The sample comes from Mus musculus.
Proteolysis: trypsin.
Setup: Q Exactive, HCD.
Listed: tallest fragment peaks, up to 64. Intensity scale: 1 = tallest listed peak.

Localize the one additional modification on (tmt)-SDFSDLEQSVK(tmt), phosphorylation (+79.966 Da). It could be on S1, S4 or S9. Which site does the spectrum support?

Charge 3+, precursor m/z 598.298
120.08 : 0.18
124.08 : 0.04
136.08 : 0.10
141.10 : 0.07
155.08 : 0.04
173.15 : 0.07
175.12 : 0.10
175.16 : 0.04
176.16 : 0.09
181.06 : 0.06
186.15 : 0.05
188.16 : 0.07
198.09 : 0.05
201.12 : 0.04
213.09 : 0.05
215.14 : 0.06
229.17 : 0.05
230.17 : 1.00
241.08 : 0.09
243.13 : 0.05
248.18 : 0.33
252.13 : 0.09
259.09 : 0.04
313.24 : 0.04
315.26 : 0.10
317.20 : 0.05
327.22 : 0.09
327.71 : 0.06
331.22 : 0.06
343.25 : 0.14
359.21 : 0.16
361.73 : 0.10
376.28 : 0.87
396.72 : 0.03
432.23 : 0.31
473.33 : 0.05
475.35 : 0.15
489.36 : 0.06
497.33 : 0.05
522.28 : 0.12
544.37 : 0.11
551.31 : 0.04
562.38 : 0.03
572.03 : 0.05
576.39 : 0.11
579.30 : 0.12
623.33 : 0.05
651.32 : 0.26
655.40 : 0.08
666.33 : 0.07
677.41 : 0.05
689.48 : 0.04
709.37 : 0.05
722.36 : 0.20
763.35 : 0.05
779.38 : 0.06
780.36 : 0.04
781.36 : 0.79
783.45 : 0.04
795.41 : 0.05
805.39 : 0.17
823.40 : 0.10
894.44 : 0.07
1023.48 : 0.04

Ion(s) b4 at 666.33, b5 at 781.36 and b6 at 894.44: match for S9, no match for S4. It is S9, and not S1, that fits b2 at 432.23, b3 at 579.30 and b5 at 781.36. S9 is the modified position, so the peptide reads (tmt)-SDFSDLEQS(ph)VK(tmt).

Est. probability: 99%
Peak assignments: imm F = 120.08; tag ion = 230.17; b1 = 317.20; y1 = 376.28; b2 = 432.23; y2 = 475.35; y3-H3PO4 = 544.37; a3 = 551.31; b3 = 579.30; b4 = 666.33; b5-H2O = 763.35; b5 = 781.36; b6 = 894.44; b7 = 1023.48